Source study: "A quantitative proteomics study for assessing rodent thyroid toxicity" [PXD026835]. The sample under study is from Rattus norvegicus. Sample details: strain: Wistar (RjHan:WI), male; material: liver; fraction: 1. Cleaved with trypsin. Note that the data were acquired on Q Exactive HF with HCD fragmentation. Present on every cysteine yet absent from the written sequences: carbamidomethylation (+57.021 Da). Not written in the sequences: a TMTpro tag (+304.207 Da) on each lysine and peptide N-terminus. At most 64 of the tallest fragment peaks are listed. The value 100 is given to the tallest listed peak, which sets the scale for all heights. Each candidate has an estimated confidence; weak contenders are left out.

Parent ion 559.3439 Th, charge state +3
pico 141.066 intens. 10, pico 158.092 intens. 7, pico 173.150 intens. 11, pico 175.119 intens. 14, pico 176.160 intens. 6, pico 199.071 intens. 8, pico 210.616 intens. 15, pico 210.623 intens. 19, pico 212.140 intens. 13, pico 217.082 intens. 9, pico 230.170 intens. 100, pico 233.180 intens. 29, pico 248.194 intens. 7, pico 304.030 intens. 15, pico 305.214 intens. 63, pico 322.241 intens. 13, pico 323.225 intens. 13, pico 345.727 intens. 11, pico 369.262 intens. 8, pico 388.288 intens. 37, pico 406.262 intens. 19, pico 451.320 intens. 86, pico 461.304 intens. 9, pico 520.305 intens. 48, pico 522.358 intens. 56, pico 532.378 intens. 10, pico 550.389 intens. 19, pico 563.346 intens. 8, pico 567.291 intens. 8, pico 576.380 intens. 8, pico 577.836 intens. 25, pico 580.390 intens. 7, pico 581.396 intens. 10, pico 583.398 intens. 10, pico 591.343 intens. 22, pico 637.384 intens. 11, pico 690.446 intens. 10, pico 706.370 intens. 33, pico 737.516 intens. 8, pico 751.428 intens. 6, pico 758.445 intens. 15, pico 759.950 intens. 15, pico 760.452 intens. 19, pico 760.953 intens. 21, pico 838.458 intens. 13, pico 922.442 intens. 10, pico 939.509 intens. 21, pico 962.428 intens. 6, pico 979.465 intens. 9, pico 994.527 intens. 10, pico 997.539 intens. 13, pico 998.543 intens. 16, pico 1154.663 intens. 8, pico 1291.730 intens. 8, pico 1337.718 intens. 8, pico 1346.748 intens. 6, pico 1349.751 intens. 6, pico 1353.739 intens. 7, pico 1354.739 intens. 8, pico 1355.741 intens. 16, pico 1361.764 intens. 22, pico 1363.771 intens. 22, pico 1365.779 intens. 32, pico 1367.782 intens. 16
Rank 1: KTSNDAK
Match confidence: very high, 99%
Mods: only the fixed ones | Chemical formula: C54[13C]21H129N13[15N]6O22 | Theoretical neutral mass: 1675.0086 Da | Error: +0.7 ppm | Explained intensity: 27% | Protein's organism: Rattus norvegicus | Neutral mass: 1675.010 Da | Order taken from the database: none
Annotation: 451.320 = y1 | 522.358 = y2 | 637.384 = y3 | 751.428 = y4 | 838.458 = y5 | 939.509 = y6 | 737.516 = b1 | 369.262 = b1++ | 1154.663 = b5 | 577.836 = b5++ | 305.214 = intact tag